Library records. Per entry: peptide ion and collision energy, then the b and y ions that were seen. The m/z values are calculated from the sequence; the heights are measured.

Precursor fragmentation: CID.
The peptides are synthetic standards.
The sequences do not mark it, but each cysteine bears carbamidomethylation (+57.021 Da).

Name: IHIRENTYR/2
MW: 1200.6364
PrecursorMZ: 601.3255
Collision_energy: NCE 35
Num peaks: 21
175.1190 20 y1
251.1503 98 b2
260.6714 7 b4++
338.1823 18 y2
364.2343 43 b3
382.2141 5 b6++
419.7119 7 y6++
432.7379 18 b7++
439.2299 14 y3
476.2540 41 y7++
514.2696 18 b8++
520.3354 27 b4
544.7834 45 y8++
553.2729 82 y4
649.3780 41 b5
682.3155 59 y5
763.4210 20 b6
838.4166 7 y6
864.4686 23 b7
951.5007 7 y7
1027.5320 100 b8

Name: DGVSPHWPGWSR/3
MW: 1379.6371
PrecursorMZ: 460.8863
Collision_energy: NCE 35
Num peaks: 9
173.0557 2 b2
272.1241 10 b3
301.6559 1 y5++
359.1561 3 b4
511.7514 22 y8++
555.2674 100 y9++
602.3045 4 y5
603.7700 2 b11++
604.8016 6 y10++

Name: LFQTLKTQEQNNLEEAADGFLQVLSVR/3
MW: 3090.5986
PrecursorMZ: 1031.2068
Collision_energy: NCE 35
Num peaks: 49
361.2194 21 y3
474.3035 11 y4
573.3719 12 y5
603.3501 4 b5
701.4304 21 y6
702.8777 8 y13++
723.3728 3 b12++
731.4450 2 b6
767.3990 2 y14++
779.9149 9 b13++
814.5145 23 y7
832.4927 3 b7
844.4361 8 b14++
880.9625 3 y16++
908.9574 6 b15++
937.9839 4 y17++
944.4760 14 b16++
960.5513 5 b8
961.5829 13 y8
979.9945 14 b17++
1002.0132 7 y18++
1018.6044 25 y9
1066.0188 3 b19++
1066.5345 5 y19++
1089.5939 5 b9
1130.5638 10 y20++
1133.6313 27 y10
1139.5530 18 b20++
1181.0876 3 y21++
1196.0950 9 b21++
1204.6685 19 y11
1217.6525 5 b10
1245.1351 5 y22++
1260.1243 9 b22++
1275.7056 10 y12
1301.6772 8 y23++
1309.6584 31 b23++
1331.6954 6 b11
1352.2010 4 y24++
1366.2006 100 b24++
1404.7482 8 y13
1409.7166 16 b25++
1416.2303 2 y25++
1445.7383 3 b12
1459.2507 16 b26++
1533.7908 4 y14
1558.8224 3 b13
1687.8650 2 b14
1887.9447 1 b16

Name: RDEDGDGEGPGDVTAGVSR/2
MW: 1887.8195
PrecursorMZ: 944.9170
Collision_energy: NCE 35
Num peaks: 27
401.1779 4 b3
418.2408 2 y4
489.2780 1 y5
516.2049 42 b4
573.2263 1 b5
590.3256 4 y6
688.2533 75 b6
689.3940 55 y7
745.2747 2 b7
804.4210 1 y8
857.8612 2 b18++
874.3173 19 b8
931.3388 3 b9
958.4952 4 y10
1015.5167 26 y11
1085.4130 1 b11
1144.5593 2 y12
1200.4399 40 b12
1201.5808 100 y13
1299.5084 3 b13
1373.6292 52 y15
1471.5931 2 b15
1488.6561 4 y16
1617.6987 3 y17
1627.6831 1 b17
1714.7151 2 b18
1732.7256 2 y18

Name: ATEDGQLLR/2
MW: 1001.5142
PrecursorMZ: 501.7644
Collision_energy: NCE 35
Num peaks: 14
173.0921 53 b2
175.1190 71 y1
288.2030 100 y2
302.1347 11 b3
401.2871 66 y3
417.1616 50 b4
474.1831 8 b5
529.3456 16 y4
586.3671 63 y5
602.2416 13 b6
701.3940 66 y6
715.3257 13 b7
828.4098 8 b8
830.4366 68 y7

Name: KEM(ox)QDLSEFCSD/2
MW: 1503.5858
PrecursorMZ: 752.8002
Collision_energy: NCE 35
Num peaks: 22
221.0768 5 y2
258.1448 1 b2
381.1075 39 y3
405.1802 4 b3
489.2159 2 b8++
528.1759 46 y4
533.2388 6 b4
562.7501 14 b9++
642.7654 49 b10++
648.2657 16 b5
657.2184 21 y5
686.2814 53 b11++
744.2505 50 y6
761.3498 44 b6
848.3818 41 b7
857.3345 11 y7
972.3615 7 y8
977.4244 100 b8
1100.4200 4 y9
1124.4928 89 b9
1247.4554 3 y10
1284.5236 32 b10

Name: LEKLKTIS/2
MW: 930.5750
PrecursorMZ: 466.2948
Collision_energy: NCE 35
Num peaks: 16
219.1339 5 y2
243.1339 37 b2
320.1816 2 y3
345.2314 37 y6++
357.2314 3 b6++
371.2289 10 b3
409.7527 14 y7++
413.7735 100 b7++
448.2766 50 y4
484.3130 17 b4
561.3607 35 y5
612.4079 17 b5
689.4556 72 y6
713.4556 21 b6
818.4982 6 y7
826.5397 7 b7

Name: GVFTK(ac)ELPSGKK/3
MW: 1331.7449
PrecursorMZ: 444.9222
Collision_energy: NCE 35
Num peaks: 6
157.0972 5 b2
258.6606 2 y5++
315.2027 1 y6++
464.7767 2 y8++
515.3006 10 y9++
588.8348 100 y10++

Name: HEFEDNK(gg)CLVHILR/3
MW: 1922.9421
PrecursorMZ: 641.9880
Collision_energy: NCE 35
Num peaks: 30
267.1088 18 b2
269.6766 6 y4++
288.2030 12 y2
319.2108 1 y5++
375.7529 1 y6++
386.6485 1 b6++
401.2871 15 y3
414.1772 5 b3
455.7682 3 y7++
507.7174 7 b7++
538.3460 40 y4
543.2198 10 b4
576.8372 11 y8++
587.7327 8 b8++
633.8586 35 y9++
637.4144 11 y5
658.2467 12 b5
691.3721 12 y10++
693.8090 4 b10++
750.4985 16 y6
755.8934 14 y11++
762.3384 9 b11++
772.2897 9 b6
818.8805 9 b12++
829.4276 100 y12++
875.4225 14 b13++
893.9489 42 y13++
910.5291 17 y7
1014.4276 3 b7
1386.6107 1 b10